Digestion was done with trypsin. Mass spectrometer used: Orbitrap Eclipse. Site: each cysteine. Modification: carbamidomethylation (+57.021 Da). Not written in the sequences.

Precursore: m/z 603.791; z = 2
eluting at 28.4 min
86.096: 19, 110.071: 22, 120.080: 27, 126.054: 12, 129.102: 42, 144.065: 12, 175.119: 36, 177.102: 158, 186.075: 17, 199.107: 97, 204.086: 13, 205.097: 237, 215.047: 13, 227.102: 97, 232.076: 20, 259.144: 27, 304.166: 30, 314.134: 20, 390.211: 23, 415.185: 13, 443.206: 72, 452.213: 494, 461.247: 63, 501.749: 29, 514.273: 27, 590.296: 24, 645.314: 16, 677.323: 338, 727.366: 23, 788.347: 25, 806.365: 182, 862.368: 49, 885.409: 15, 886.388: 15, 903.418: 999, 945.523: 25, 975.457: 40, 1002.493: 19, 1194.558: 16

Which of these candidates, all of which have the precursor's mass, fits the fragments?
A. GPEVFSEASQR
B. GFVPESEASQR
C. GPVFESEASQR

Answer: B (GFVPESEASQR). Per candidate, the matched b and y ions number 5 for A, 12 for B and 6 for C.

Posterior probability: 0.99
Peaks accounted for: 120.080 imm. F; 175.119 y1; 177.102 a2; 199.107 int PE-CO; 205.097 b2; 227.102 int PE; 304.166 b3; 314.134 int PES; 390.211 y3; 443.206 y8-H2O²⁺; 452.213 y8²⁺; 461.247 y4; 501.749 y9²⁺; 590.296 y5; 677.323 y6; 788.347 y7-H2O; 806.365 y7; 885.409 y8-H2O; 886.388 b9-H2O; 903.418 y8; 1002.493 y9